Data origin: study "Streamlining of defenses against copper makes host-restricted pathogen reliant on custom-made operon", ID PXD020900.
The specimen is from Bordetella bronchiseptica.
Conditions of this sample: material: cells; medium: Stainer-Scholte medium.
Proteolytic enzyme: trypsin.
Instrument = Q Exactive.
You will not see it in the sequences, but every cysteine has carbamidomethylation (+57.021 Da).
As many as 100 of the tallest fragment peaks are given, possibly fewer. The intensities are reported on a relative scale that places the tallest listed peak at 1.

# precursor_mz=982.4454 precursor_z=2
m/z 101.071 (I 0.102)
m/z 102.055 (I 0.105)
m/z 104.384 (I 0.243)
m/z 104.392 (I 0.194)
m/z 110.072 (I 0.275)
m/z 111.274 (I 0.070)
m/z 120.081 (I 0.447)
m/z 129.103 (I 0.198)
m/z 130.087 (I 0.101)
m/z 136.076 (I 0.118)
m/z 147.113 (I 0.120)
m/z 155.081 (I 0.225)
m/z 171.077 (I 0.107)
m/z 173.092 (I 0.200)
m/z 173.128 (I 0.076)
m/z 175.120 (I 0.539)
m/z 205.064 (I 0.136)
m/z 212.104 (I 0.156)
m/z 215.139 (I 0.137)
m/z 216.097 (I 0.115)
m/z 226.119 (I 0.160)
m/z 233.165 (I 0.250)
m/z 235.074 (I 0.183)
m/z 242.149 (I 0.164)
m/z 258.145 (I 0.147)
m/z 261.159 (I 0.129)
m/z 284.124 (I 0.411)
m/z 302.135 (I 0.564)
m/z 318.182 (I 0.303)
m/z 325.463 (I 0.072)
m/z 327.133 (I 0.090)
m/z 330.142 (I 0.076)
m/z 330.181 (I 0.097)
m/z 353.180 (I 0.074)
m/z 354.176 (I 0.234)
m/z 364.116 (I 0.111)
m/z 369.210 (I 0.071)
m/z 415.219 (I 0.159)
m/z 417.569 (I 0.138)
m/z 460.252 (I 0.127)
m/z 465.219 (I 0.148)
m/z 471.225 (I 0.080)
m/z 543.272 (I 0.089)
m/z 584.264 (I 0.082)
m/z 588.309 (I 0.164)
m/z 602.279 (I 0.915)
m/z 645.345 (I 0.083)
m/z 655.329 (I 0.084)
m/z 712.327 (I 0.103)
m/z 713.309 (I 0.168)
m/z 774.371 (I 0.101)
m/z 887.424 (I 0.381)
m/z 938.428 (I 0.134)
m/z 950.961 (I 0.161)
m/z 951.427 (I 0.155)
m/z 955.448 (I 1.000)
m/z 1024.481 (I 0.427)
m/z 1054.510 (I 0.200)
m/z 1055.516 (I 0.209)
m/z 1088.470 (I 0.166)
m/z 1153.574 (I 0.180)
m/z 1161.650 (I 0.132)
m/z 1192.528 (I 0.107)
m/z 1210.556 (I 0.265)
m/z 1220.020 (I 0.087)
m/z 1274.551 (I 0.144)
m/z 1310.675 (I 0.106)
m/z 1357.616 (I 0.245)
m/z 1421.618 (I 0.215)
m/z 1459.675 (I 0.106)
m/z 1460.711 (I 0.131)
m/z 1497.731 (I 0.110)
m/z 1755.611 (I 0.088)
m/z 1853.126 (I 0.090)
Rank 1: ATEIQFWHSM(+15.99)EGALGDR, probability 99%
Error: -6.7 ppm | Bond coverage: 10 of 16 | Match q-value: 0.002 | Source protein: sn-glycerol-3-phosphate-binding periplasmic protein UgpB (L490_2727, A0ABR4RK66) | Position in protein: 25-41 | Taxon: Bordetella bronchiseptica | Cleavage: one end was not made by the enzyme
Peak labels:
175.120 → y1+
460.252 → y4+
588.309 → y6+
951.427 → y9+
1088.470 → y10+
1274.551 → y11+
1421.618 → y12+
173.092 → b2+
302.135 → b3+
415.219 → b4+
543.272 → b5+
330.142 → y3-NH3+
887.424 → y9-CH4SO+
1024.481 → y10-CH4SO+
1210.556 → y11-CH4SO+
938.428 → y16-NH3++
155.081 → b2-H2O+
284.124 → b3-H2O+
242.149 → int GAL
364.116 → int SM(+15.99)E
101.071 → immonium Q
102.055 → immonium E
110.072 → immonium H
120.081 → immonium F